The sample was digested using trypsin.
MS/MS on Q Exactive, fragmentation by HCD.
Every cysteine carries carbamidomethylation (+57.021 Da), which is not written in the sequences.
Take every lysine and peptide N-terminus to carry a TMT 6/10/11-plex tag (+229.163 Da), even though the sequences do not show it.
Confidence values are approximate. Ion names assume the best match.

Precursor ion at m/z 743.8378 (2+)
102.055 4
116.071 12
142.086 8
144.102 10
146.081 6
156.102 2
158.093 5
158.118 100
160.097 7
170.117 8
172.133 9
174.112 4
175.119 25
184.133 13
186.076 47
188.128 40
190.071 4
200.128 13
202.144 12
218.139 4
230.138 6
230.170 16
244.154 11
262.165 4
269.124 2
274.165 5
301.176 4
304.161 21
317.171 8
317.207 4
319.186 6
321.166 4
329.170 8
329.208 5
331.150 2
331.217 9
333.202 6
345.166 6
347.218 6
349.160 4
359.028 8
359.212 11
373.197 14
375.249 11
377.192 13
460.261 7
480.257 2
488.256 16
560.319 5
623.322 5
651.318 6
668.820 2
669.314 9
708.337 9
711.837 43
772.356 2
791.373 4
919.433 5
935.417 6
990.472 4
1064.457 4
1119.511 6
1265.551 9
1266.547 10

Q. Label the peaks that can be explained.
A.
y1+ 175.119
y2+ 304.161
b1+ 359.212
b2+ 488.256
b3+ 651.318
b4+ 708.337
y1-NH3+ 158.093
y7-CH4SO+ 772.356
y8-CH4SO+ 935.417
y9-CH4SO+ 1064.457
b5-CH4SO+ 791.373
b6-CH4SO+ 919.433
b7-CH4SO+ 990.472
b8-CH4SO+ 1119.511
a1+ 331.217
a2+ 460.261
a3+ 623.322
prec-CH4SO++ 711.837
imm(E) 102.055
cleaved tag 230.170

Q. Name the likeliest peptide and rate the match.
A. EEYGM(ox)QAEER
Reliability: 99%

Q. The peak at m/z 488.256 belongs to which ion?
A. m/z 488.256 is labelled b2+, which refers to the first 2 residues (EE), charge 1+.